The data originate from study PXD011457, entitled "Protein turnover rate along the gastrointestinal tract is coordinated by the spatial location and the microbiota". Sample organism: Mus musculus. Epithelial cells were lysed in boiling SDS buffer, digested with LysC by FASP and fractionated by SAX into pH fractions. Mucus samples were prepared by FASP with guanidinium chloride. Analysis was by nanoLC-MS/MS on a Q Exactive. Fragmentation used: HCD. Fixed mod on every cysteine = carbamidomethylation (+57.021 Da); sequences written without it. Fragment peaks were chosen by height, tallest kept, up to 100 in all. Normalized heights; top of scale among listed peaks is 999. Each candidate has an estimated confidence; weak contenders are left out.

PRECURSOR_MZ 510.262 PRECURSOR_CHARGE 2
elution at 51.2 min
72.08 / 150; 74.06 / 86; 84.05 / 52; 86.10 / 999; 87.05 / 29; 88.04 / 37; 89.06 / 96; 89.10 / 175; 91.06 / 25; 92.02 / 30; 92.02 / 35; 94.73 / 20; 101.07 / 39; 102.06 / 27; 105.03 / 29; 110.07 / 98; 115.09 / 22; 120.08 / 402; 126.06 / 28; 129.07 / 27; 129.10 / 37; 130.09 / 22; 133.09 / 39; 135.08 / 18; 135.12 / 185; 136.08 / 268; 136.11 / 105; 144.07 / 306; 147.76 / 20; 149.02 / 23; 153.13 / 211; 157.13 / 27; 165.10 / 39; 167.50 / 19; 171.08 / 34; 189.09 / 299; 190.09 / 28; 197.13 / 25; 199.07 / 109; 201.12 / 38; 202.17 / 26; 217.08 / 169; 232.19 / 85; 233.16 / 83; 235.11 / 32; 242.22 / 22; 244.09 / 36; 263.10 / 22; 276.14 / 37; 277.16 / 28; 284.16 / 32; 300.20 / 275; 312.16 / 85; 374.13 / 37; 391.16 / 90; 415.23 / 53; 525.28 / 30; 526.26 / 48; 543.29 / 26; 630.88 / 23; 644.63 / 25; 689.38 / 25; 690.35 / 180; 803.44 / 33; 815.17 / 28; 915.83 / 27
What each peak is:
* 153.13 = y_1 +K(+6)
* 300.20 = y_2 +F
* 415.23 = y_3 +D
* 543.29 = y_4 +Q
* 690.35 = y_5 +F
* 803.44 = y_6 +L
* 217.08 = b_2 +DT
* 135.12 = y_1-18
* 136.11 = y_1-17
* 525.28 = y_4-18
* 526.26 = y_4-17
* 199.07 = b_2-18
* 312.16 = b_3-18
* 88.04 = a_1
* 189.09 = a_2
* 235.11 = internal-DF-28
* 244.09 = internal-QD
* 263.10 = internal-DF
* 276.14 = internal-FQ
* 391.16 = internal-FQD
* 74.06 = T immonium
* 84.05 = Q-17 immonium
* 86.10 = L/I immonium
* 101.07 = Q immonium
* 120.08 = F immonium
Shortlist:
1. DTLFQDFK(+6) (very high)
Modifications: a heavy SILAC label on K8; Intensity explained: 63%; Species: Mus musculus; Stretches of unproven order: D1-T2